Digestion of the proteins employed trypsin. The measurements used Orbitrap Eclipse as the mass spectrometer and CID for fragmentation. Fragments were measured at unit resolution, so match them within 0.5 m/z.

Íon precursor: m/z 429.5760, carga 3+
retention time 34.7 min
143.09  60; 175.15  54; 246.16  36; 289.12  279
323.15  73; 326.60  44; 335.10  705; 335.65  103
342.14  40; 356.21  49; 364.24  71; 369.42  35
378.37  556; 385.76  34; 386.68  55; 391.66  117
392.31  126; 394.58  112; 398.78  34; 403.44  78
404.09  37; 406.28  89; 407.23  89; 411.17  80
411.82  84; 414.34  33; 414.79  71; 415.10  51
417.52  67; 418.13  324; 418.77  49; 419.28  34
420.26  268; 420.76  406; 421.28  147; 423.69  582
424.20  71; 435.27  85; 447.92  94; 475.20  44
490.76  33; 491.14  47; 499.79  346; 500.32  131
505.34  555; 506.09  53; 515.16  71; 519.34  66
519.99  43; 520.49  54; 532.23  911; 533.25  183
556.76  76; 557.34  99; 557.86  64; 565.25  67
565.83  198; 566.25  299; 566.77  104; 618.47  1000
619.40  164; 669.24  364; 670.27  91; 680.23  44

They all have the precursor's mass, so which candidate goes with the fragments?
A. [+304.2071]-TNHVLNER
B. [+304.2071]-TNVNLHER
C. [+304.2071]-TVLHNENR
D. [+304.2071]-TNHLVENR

The answer is C. Matching the b and y ions to the spectrum gives 7 for A, 6 for B, 14 for C and 9 for D.

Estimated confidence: very high, 99%
Explained peaks:
175.15  y1
289.12  y2
418.13  y3
532.23  y4
669.24  y5
335.10  y5^2+
391.66  y6^2+
406.28  b1
505.34  b2
618.47  b3
378.37  b4^2+
435.27  b5^2+
499.79  b6^2+
556.76  b7^2+
423.69  precursor-H2O^3+
533.25  y4 iso1
619.40  b3 iso1
670.27  y5 iso1